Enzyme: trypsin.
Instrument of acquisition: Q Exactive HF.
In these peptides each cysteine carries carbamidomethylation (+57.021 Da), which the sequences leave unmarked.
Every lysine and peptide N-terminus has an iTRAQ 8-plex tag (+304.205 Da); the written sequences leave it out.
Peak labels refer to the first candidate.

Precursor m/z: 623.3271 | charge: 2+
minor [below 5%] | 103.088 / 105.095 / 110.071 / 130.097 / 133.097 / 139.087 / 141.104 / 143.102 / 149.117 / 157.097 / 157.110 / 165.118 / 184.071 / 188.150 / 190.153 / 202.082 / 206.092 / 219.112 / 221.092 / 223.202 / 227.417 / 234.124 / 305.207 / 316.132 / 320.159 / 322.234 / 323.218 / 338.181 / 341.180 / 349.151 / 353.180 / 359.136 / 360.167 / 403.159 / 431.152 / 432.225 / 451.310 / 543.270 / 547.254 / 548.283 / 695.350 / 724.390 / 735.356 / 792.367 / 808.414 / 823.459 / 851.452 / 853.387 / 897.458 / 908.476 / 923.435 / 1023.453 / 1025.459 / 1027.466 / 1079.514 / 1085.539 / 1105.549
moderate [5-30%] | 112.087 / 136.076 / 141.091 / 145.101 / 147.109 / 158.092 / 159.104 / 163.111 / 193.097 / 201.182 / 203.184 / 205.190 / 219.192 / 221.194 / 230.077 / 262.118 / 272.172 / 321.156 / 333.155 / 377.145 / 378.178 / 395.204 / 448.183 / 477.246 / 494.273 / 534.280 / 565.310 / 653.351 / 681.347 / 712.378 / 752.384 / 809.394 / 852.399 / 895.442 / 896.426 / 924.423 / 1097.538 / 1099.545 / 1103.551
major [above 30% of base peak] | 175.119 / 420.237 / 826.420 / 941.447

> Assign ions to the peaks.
{"112.087": "imm(R-NH3)", "136.076": "imm(Y)", "157.097": "internal VG", "158.092": "y1-NH3", "175.119": "y1", "193.097": "internal GY-CO", "219.112": "internal FA", "221.092": "internal GY", "234.124": "internal NF-CO", "262.118": "internal NF", "320.159": "internal VGY", "321.156": "y2-NH3", "333.155": "internal NFA", "338.181": "y2", "378.178": "y3-NH3", "395.204": "y3", "420.237": "b1", "432.225": "internal NFAV", "477.246": "y4-NH3", "494.273": "y4", "534.280": "b2", "548.283": "y5-NH3", "565.310": "y5", "653.351": "a3", "681.347": "b3", "695.350": "y6-NH3", "712.378": "y6", "724.390": "a4", "735.356": "b4-NH3", "752.384": "b4", "809.394": "y7-NH3", "823.459": "a5", "826.420": "y7", "851.452": "b5", "908.476": "b6"}

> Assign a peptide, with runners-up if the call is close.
{"N(+0.98)NFAVGYR": "very high, 99%"}

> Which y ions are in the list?
y1, y2, y3, y4, y5, y6 and y7.

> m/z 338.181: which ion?
The signal at m/z 338.181 corresponds to y2, namely the last 2 residues (YR), charge 1+.